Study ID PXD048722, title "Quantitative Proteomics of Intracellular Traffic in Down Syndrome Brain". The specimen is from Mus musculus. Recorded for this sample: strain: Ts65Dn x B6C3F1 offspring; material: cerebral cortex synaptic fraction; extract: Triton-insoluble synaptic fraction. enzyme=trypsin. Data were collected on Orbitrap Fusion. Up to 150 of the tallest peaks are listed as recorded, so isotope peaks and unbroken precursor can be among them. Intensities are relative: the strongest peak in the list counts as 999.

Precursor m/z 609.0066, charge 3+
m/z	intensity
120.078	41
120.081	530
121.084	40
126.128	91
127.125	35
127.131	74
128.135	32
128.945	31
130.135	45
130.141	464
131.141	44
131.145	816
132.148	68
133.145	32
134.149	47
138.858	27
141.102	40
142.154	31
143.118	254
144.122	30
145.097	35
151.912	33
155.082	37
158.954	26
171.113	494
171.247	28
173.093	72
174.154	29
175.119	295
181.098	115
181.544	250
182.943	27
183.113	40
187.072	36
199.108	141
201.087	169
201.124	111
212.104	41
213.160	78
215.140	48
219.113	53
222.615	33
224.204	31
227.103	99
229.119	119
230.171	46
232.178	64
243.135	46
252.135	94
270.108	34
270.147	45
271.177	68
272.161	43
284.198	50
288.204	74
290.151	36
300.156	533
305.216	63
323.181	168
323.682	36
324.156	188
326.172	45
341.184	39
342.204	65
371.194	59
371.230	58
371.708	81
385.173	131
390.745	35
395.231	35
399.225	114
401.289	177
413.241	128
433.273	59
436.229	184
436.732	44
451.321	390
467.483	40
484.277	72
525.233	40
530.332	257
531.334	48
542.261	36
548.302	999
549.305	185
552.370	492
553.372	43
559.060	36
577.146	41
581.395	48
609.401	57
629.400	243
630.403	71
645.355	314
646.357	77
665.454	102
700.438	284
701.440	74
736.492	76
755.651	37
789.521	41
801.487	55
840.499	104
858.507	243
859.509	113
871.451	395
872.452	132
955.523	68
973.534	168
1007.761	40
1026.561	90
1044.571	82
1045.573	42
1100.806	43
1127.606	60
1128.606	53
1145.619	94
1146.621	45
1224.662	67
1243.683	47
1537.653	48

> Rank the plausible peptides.
- VAEVIAPTADGTAVELIR: 0.99

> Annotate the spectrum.
131.145 -> reporter ion; 300.156 -> b3; 171.113 -> b2; 130.141 -> reporter ion; 175.119 -> y1; 700.438 -> y6; 530.332 -> y4; 143.118 -> a2; 858.507 -> y8; 629.400 -> y5; 401.289 -> y3; 973.534 -> y9; 385.173 -> int(PTAD); 413.241 -> int(AEVI); 399.225 -> b4; 859.509 -> y8 isotope; 840.499 -> y8-H2O; 1145.619 -> y11; 252.135 -> int(APT-H2O); 126.128 -> reporter ion; 1026.561 -> y10-H2O; 1044.571 -> y10; 127.131 -> reporter ion; 701.440 -> y6 isotope; 288.204 -> y2; 630.403 -> y5 isotope; 271.177 -> y2-NH3; 132.148 -> reporter ion; 955.523 -> y9-H2O; 1224.662 -> y12-H2O; 342.204 -> int(EVI); 1127.606 -> y11-H2O; 371.230 -> a4; 801.487 -> y7; 1128.606 -> y11-H2O isotope; 284.198 -> int(VIA); 531.334 -> y4 isotope; 134.149 -> reporter ion; 130.135 -> reporter ion; 270.147 -> int(APT); 1146.621 -> y11 isotope; 131.141 -> reporter ion; 272.161 -> a3; 1045.573 -> y10 isotope; 341.184 -> int(APTA); 127.125 -> reporter ion; 133.145 -> reporter ion; 128.135 -> reporter ion; 144.122 -> a2 isotope

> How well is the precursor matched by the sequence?
Referenced to the computed m/z of 609.0070, the error is -0.7 ppm.

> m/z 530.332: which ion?
Identity of m/z 530.332: y4 - the last 4 residues (ELIR), charge 1+.

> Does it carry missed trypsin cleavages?
Zero missed sites.